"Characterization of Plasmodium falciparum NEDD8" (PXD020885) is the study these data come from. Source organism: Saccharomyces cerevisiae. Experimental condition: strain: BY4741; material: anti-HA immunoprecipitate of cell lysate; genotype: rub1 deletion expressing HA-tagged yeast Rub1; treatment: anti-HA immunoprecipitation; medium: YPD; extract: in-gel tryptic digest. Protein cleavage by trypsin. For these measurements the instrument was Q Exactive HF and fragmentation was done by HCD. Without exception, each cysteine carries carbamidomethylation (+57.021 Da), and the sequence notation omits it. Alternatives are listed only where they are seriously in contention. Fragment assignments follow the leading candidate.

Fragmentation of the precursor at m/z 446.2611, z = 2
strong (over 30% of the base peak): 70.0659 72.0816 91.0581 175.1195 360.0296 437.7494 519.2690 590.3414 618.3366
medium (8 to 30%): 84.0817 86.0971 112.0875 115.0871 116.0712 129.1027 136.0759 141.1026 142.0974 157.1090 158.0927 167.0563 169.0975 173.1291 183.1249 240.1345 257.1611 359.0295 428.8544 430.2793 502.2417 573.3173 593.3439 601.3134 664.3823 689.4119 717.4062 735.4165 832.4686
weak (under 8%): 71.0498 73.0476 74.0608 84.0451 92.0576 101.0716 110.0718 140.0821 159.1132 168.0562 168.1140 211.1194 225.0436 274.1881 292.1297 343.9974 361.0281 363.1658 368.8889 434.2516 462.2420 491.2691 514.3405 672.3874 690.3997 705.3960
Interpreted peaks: imm(V) (72.0816), imm(R-NH3) (112.0875), imm(Y) (136.0759), y1-H2O (157.1090), y1-NH3 (158.0927), y1 (175.1195), b2-NH3 (211.1194), y2-NH3 (257.1611), y2 (274.1881), int. AYG (292.1297), int. AAYG (363.1658), y4 (430.2793), precursor-NH3^2+ (437.7494), b5-NH3 (502.2417), b5 (519.2690), a6 (590.3414), y5 (593.3439), b6-NH3 (601.3134), b6 (618.3366), y6 (664.3823), a7 (689.4119), b7 (717.4062), y7 (735.4165)
Shortlist:
- RAAYGVVR (confidence 99%)
Modifications: none; Formula: C39H66N14O10; Precursor mass error: -1.1 ppm; Share of listed intensity explained: 52%; Bond coverage: 7 of 7; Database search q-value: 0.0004; Protein match: Small ribosomal subunit protein uS3 (RPS3, P05750); Protein's organism: Saccharomyces cerevisiae; Measured neutral mass: 890.508 Da; Order not shown by the fragments: none